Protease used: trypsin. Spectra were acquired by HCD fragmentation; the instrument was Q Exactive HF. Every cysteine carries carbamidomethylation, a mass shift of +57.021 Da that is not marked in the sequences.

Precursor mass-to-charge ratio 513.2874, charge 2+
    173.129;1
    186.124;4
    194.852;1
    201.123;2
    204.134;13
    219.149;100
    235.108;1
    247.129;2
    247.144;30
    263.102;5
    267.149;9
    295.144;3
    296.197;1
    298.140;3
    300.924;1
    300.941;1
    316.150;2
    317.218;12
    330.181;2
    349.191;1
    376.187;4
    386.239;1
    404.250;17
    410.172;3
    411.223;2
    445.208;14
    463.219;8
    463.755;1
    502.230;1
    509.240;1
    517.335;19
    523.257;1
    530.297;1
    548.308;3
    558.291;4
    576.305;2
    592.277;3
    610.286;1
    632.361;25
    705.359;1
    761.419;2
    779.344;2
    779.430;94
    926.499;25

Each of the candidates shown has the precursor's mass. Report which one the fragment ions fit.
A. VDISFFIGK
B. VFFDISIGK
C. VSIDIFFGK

Pick B, VFFDISIGK. Totals of matched b and y ions: 4 for A, 10 for B and 3 for C.

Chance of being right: 0.99
Assigned peaks:
mz,ion
204.13,y2
317.22,y3
404.25,y4
517.34,y5
632.36,y6
779.43,y7
926.50,y8
463.76,y8^2
247.14,b2
509.24,b4
186.12,y2-H2O
386.24,y4-H2O
761.42,y7-H2O
219.15,a2
173.13,internal-IS-CO
201.12,internal-IS
235.11,internal-FD-CO
263.10,internal-FD
267.15,internal-FF-CO
295.14,internal-FF
298.14,internal-DIS-H2O
316.15,internal-DIS
376.19,internal-FDI
410.17,internal-FFD
463.22,internal-FDIS
523.26,internal-FFDI